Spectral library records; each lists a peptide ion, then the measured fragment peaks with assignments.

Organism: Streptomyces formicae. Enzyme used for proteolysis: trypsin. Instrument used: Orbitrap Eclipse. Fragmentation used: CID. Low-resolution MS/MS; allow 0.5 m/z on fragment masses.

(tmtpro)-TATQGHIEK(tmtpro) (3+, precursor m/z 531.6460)
323.17 4
382.07 4
388.32 5
415.77 10 y4++
426.98 3
432.87 4
436.76 46
437.28 13
441.73 5
442.19 4
444.30 6
450.71 100 b6++
451.32 58 y1
452.32 4 y1 iso1
468.87 5
471.26 4
474.26 3
479.16 14
482.77 4
485.63 4
486.47 4
486.95 6
487.76 9
489.84 4
490.35 5
491.10 4
493.29 13
494.91 5
495.74 7
496.44 23
496.98 14
498.19 6
498.69 5
499.45 12
499.91 6
500.40 5
500.94 5
504.60 3
505.11 43
505.50 22
505.87 16
507.32 44 b7++
507.82 24
508.49 6
509.70 5
510.85 16
511.32 6
512.64 5
513.74 58
514.85 6
516.16 7
516.75 12
517.85 5
519.56 13
519.94 11
520.32 9
520.79 4
521.45 6
522.12 4
522.71 58
523.31 13
525.32 8
525.69 30 prec-H2O+++
526.02 16
526.42 3
540.42 4
549.71 33
551.31 4
562.29 7
567.59 9
571.75 18 b8++
572.21 11
578.32 5 b3
579.44 4
580.39 86 y2
581.30 10 y2 iso1
596.32 4
645.35 5
645.75 4
656.57 5
681.28 3
693.49 39 y3
694.45 7 y3 iso1
706.42 9 b4
707.54 4 b4 iso1
709.91 5
710.91 3
716.32 7
716.83 16
717.42 11
717.85 7
718.40 21
718.88 12
719.28 23
719.84 21
720.35 11
763.51 16 b5
764.52 6 b5 iso1
900.50 4 b6
901.52 4
Estimated probability: 0.99

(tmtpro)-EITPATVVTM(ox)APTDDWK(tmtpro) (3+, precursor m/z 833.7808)
320.13 3
429.21 4
451.37 26 y1
499.85 22
500.32 6
508.80 7
523.25 4
524.24 8
533.37 42 y6++
558.35 20 b8++
558.88 6
568.98 28 y7++
599.90 24 b9-H2O++
600.40 8
604.38 3
604.91 3
608.81 13 b9++
609.37 5
637.40 15 y2
638.36 3 y2 iso1
642.22 4
648.40 12 b3
660.81 5
661.39 7
661.85 3
673.41 59 b10-H2O++
673.97 19
682.35 8 b10++
682.89 5
683.75 3
686.17 4
692.75 15 y9++
693.37 4
695.91 4
708.81 6
713.43 3
717.88 52 b11++
718.48 23
733.42 5
742.42 6 y10++
748.30 3
748.91 12
752.40 10 y3
760.42 5
772.99 3
773.48 4
777.37 3
779.27 4
781.37 6
783.97 5
784.44 11
789.37 3
790.18 3
798.46 22 b5-H2O
799.08 12
803.70 4
806.32 4
807.24 5
807.65 6
809.37 5
812.40 5
812.80 5
815.58 4
816.43 4
816.81 4
819.95 4
821.78 12
822.41 7
823.01 3
824.81 4
856.48 6
857.48 7
867.46 8 y4
899.39 5
928.44 4
934.23 5
1000.18 3
1015.92 3
1016.59 21 b7
1017.64 5 b7 iso1
1025.01 20
1025.48 10 b16++
1047.61 13 y6-H2O
1048.45 4 y6-H2O iso1
1064.58 5
1065.58 100 y6
1066.52 31 y6 iso1
1115.68 33 b8
1116.68 13 b8 iso1
1118.47 4
1136.60 28 y7
1137.55 9 y7 iso1
1178.60 4
1216.67 8 b9
1283.61 7 y8
1363.77 19 b10
1364.76 8 b10 iso1
1384.67 9 y9
1434.81 29 b11
1435.81 13 b11 iso1
Estimated probability: 0.99

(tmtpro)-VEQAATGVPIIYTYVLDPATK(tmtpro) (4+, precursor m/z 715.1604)
351.69 11
360.17 6
360.72 41 y4++
361.23 13
366.73 17
402.20 14
402.71 5
418.24 15
418.79 7
443.79 8
451.34 50 y1
452.23 7 y1 iso1
452.77 19
453.27 9
472.23 75
472.74 23
473.12 8
481.26 20
481.67 10
516.71 6
517.35 6
521.75 5
530.34 8
530.82 100 b8++
531.33 29
531.80 8
536.74 13
552.41 30 y2
579.34 6
588.34 6
592.46 12
592.95 8
593.40 20
593.99 7
594.41 17
598.59 9
600.20 10
604.37 6
623.39 9 y3
631.32 25
631.73 33
637.69 13
649.87 10
658.93 5
661.45 6 b3
669.08 14
669.47 26
680.28 9
687.51 16
689.33 64
692.80 6
697.38 14
698.23 7
700.76 12
701.64 25
702.14 21
706.28 5
720.48 32 y4
721.47 13 y4 iso1
732.45 6 b4
797.06 6
797.36 5
803.10 7
803.44 18 b5
803.76 11
835.50 21 y5
836.48 10 y5 iso1
850.46 8
881.43 9
881.92 6
890.58 15
891.08 15
891.50 6
897.48 6
899.52 75
900.00 99 y13++
900.58 51
904.52 5 b6
948.52 9 y6
949.53 6 y6 iso1
955.48 8 b15++
955.99 13
956.51 5
961.50 15 b7
963.56 14
977.51 12 y15++
978.03 10
978.51 6
1012.04 14 b16++
1012.60 13
1013.08 7
1028.01 5 y16++
1028.55 9
1060.62 55 b8
1061.08 12
1061.67 28
1069.59 6 b17++
1070.04 7
1078.56 31
1079.57 18
Estimated probability: 0.99

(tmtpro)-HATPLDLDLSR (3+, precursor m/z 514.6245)
207.64 3
211.11 1
221.66 4
257.17 4
262.05 2
284.60 6
285.62 3
298.78 12 b3-H2O++
307.19 2
307.66 38 b3++
308.09 8
334.16 3
347.17 3
375.20 8 y3
391.79 1
398.75 3
403.77 2
404.31 3
412.26 3
412.78 7 b5++
416.47 2
418.73 2
432.22 2
441.22 2
442.25 10 b1
448.15 2
449.19 2
451.35 6
461.25 6
461.86 3
464.41 4
464.78 96 y8++
465.28 37
465.75 6
469.90 2
470.26 13 b6++
470.71 5
471.19 2
471.83 2
473.49 3
474.10 2
477.90 2
479.30 4
479.60 2
479.98 5
483.24 4
483.83 2
485.28 2
487.95 2
488.51 2
488.85 2
490.26 8 y4
493.87 8
494.29 3
495.83 2
496.37 2
497.04 4
499.35 2
499.90 13
500.36 4
500.80 2
502.73 12
503.64 2
505.06 1
505.40 2
505.82 11
506.30 5
508.20 3
508.69 100 prec-H2O+++
509.42 2
541.80 4
542.22 2
546.24 2
564.47 1
570.38 3
575.36 6
575.92 2
580.26 2
584.26 3
584.93 2
596.32 3
603.40 8 y5
604.29 3 y5 iso1
613.44 5
614.41 54 b3
615.35 9 b3 iso1
627.21 1
627.86 1
638.30 2
653.36 7
653.91 2
684.19 1
693.41 2
718.42 15 y6
719.46 2 y6 iso1
766.42 2
831.34 2
873.55 3
928.57 25 y8
929.53 9 y8 iso1
Estimated probability: 0.99

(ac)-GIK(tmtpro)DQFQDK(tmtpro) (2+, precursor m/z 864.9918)
305.23 6
388.21 5
451.33 53 y1
452.47 2 y1 iso1
516.69 2
519.13 2
566.32 12 y2
567.15 2 y2 iso1
617.51 4 a3
645.47 22 b3
677.37 3 y3-NH3
677.72 2
694.45 9 y3
712.86 6
750.40 10
758.92 13 y7++
759.44 10
760.44 66 b4
761.20 5
761.59 4
791.80 2
795.15 2
815.41 2
819.95 3
822.57 2
832.77 2
838.61 3
841.45 17 y4
841.89 5
842.46 6
847.17 8
847.98 2
855.98 9 prec-H2O++
856.49 14
856.88 4
888.55 13 b5
889.10 3
889.55 3
950.61 2
951.57 5 y5-H2O
952.51 21 y5-NH3
968.55 3
969.56 37 y5
969.92 4
970.32 4
991.61 2
1001.38 3
1007.54 3
1035.60 18 b6
1036.46 3 b6 iso1
1052.70 2
1059.57 2
1067.59 3 y6-NH3
1084.50 25 y6
1085.46 3 y6 iso1
1091.42 3
1163.69 17 b7
1164.13 3
1164.54 4
1180.71 2
1182.29 2
1190.44 2
1218.15 3
1219.61 2
1261.63 2 b8-NH3
1278.32 3
1278.65 100 b8
1279.12 3
1279.68 20
1280.70 2
1296.58 9
1359.74 2
1424.77 12
1481.91 5
1496.80 4
1497.71 6
1498.77 2
1499.77 26 y7-NH3
1500.73 5 y7-NH3 iso1
1550.74 5
1551.63 3
1554.84 3
1555.85 5
1556.97 3
1567.86 3
1568.47 2
1568.92 53
1569.53 2
1569.89 14
1570.82 4
1571.19 2
1571.84 98
1572.84 82
1573.43 7
1573.86 30
1574.85 46
1575.89 8
1597.92 2
1600.97 6
1602.85 3
Estimated probability: 0.99

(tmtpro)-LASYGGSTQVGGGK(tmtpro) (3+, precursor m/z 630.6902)
230.07 2
361.20 6
361.65 1
398.73 2
418.24 4 b1
425.19 4
427.27 6
427.82 1
431.17 2
451.29 18 y1
452.26 3 y1 iso1
456.75 3
461.70 3
462.19 2
470.70 9 b7++
471.21 2
475.74 3
476.25 1
489.31 7 b2
489.68 1
490.28 3
503.27 12
503.80 6
507.30 2
508.35 24 y2
509.41 3 y2 iso1
511.26 1
511.77 2
512.24 27 b8-H2O++
512.80 9
513.40 1
517.44 3
520.77 2
521.30 9 b8++
521.81 2
530.19 2
564.37 1
565.34 36 y3
565.80 2
566.29 5
567.36 17 y10-H2O++
567.85 5
568.28 1
576.02 3
576.33 29 b3 or y10++
576.83 9
577.36 2
578.25 2
585.33 22 b9++
585.84 6
594.28 3
594.88 2
595.26 2
595.58 2
602.98 1
604.38 6 y4-H2O
606.93 2
608.23 2
608.82 2
610.24 2
612.97 5
615.92 2
616.85 11
617.34 7
618.85 28
619.76 3
621.41 4
621.98 5
622.43 100 y4
622.92 2
623.38 17
624.86 3
634.85 4 b10++
635.31 4
645.53 1
654.39 5
654.89 6
663.34 38 b11++
663.89 14
682.94 4
683.47 2
691.91 20 b12++
692.44 12
711.37 2
711.71 1
720.36 16 b13++
720.84 8
721.47 21 y5
722.40 6 y5 iso1
739.45 9 b4
796.43 4 b5
849.50 2 y6
853.47 8 b6
854.49 2 b6 iso1
922.43 2
940.50 13 b7
941.51 2 b7 iso1
1041.50 5 b8
1169.61 7 b9
1170.65 4 b9 iso1
Estimated probability: 0.99